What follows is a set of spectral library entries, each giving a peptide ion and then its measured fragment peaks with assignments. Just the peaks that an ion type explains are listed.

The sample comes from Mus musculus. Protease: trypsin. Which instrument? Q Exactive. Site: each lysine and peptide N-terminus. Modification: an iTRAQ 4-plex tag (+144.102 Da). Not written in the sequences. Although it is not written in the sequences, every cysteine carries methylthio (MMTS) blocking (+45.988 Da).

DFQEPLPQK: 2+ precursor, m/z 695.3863
101.07: 31% "imm. Q"
102.06: 25% "imm. E"
120.08: 54% "imm. F"
145.11: 51% "tag ion"
260.14: 89% "b1"
291.21: 100% "y1"
379.21: 13% "a2"
401.26: 14% "y2-H2O"
402.25: 43% "y2-NH3"
407.21: 13% "b2"
419.27: 19% "y2"
516.33: 28% "y3"
Estimated confidence: fairly high

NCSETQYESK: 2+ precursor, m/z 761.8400
102.06: 17% "imm. E"
136.08: 37% "imm. Y"
145.11: 100% "tag ion"
231.16: 17% "a1"
259.15: 42% "b1"
291.21: 58% "y1"
378.25: 56% "y2"
408.15: 14% "b2"
477.17: 17% "b3-H2O"
489.28: 13% "y3-H2O"
507.29: 10% "y3"
624.22: 11% "b4"
Estimated confidence: high

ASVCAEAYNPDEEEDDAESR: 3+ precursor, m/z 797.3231
102.06: 21% "imm. E"
112.09: 7% "imm. R-NH3"
136.08: 100% "imm. Y"
145.11: 13% "tag ion"
158.09: 18% "y1-NH3"
175.12: 25% "y1"
185.09: 14% "internal PD-CO"
188.15: 11% "a1"
201.09: 8% "internal AE"
213.09: 24% "internal PD"
216.15: 11% "b1"
217.08: 7% "internal ES"
245.08: 7% "internal DE"
245.12: 9% "y2-NH3"
262.15: 29% "y2"
285.17: 7% "b2-H2O"
303.18: 26% "b2"
342.13: 8% "internal PDE"
374.25: 23% "a3"
384.24: 10% "b3-H2O"
402.25: 36% "b3"
462.23: 21% "y4"
523.25: 7% "a4"
551.24: 23% "b4"
577.26: 10% "y5"
622.28: 19% "b5"
751.32: 16% "b6"
Estimated confidence: high